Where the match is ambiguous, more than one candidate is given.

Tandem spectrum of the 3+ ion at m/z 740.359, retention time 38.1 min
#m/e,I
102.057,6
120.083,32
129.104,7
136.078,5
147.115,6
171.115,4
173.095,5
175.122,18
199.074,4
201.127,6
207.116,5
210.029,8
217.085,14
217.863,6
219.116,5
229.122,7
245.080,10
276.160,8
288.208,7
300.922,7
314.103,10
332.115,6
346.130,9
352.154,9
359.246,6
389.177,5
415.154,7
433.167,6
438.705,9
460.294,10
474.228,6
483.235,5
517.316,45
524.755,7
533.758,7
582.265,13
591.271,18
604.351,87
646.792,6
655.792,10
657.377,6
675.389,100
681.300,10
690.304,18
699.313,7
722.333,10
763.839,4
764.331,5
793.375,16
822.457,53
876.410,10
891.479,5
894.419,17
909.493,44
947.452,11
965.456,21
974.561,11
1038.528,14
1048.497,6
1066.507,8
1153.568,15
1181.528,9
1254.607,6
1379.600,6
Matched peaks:
y1+	175.12
y2+	288.21
y3+	359.25
y4+	460.29
y5+	517.32
y6+	604.35
y7+	675.39
y8+	822.46
y9+	909.49
y10+	1038.53
y11+	1153.57
y12+	1254.61
b2+	171.12
b7+	722.33
b8+	793.38
b9+	894.42
b10+	965.46
b10++	483.24
b11+	1066.51
b11++	533.76
b12+	1181.53
b12++	591.27
b13++	655.79
b14++	699.31
y7-H2O+	657.38
y9-H2O+	891.48
b9-H2O+	876.41
b9-H2O++	438.71
b10-H2O+	947.45
b10-H2O++	474.23
b11-H2O+	1048.50
b11-H2O++	524.76
b12-H2O++	582.27
b13-H2O++	646.79
b14-H2O+	1379.60
b14-H2O++	690.30
b15-H2O++	763.84
b15-NH3++	764.33
int. AT	173.10
int. TD-H2O	199.07
int. TD	217.09
int. FA	219.12
int. DE	245.08
int. DES-H2O	314.10
int. DES	332.12
int. TDE	346.13
Imm-E	102.06
Imm-F	120.08
Candidate sequences:
#1 IGANHNDATATDESFASGTAIR: 99%
Elemental formula: C91H143N29O36
Theoretical neutral mass: 2218.0251 Da
Bond coverage: 16 of 21
Taxon: Brochothrix thermosphacta
Measured neutral mass: 2218.055 Da

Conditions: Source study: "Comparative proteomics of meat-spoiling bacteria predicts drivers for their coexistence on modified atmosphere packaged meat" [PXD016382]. The sample: material: bacterial cells; medium: meat simulation medium; time: exponential growth phase. The peptides result from digestion with trypsin. MS2 spectra: HCD, acquired on Q Exactive HF-X.